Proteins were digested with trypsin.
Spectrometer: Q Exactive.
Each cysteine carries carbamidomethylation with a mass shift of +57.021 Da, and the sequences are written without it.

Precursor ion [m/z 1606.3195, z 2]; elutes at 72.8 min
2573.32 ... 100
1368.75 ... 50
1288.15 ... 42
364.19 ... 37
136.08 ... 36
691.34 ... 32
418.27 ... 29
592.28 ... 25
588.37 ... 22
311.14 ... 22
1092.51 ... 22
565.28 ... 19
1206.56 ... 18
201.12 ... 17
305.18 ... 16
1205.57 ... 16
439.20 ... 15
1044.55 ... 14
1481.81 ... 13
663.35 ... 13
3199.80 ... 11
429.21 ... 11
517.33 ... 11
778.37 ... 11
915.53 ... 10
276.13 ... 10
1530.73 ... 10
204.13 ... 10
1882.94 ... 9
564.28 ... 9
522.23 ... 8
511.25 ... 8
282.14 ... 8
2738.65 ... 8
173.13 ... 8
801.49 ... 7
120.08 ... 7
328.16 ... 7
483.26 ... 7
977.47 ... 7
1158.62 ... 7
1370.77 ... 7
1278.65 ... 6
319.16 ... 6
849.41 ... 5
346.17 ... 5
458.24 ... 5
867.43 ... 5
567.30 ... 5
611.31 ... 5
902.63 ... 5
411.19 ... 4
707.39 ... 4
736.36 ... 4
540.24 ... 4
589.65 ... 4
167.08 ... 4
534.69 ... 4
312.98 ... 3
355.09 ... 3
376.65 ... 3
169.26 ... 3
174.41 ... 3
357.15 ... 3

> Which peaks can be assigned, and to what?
{"F immonium": 120.08, "Y immonium": 136.08, "a2": 173.13, "b2": 201.12, "y2": 204.13, "FQ internal": 276.13, "PPS internal": 282.14, "y3": 305.18, "YF internal": 311.14, "b3-H2O": 346.17, "b3": 364.19, "y4": 418.27, "PPSF internal": 429.21, "YFQ internal": 439.20, "a4": 483.26, "b4": 511.25, "y5": 517.33, "y6": 588.37, "PPSFY internal": 592.28, "PPSFYV internal": 691.34, "b6": 736.36, "y9": 801.49, "y10": 915.53, "y11": 1044.55, "y25-NH3++": 1278.65, "y14": 1368.75, "y15": 1481.81, "y25": 2573.32}

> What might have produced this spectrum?
SIYFQPPSFYVSAQDLPNIENGGVAVLTGK, high, 98%

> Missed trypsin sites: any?
Zero missed sites.

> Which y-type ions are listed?
y2, y3, y4, y5, y6, y9, y10, y11, y14, y15 and y25.

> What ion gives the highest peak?
What appears at m/z 2573.32 is y25, namely the last 25 residues (PPSFYVSAQDLPNIENGGVAVLTGK), charge 1+.

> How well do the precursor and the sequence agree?
Using the theoretical m/z of 1606.3191, one obtains an error of +0.2 ppm.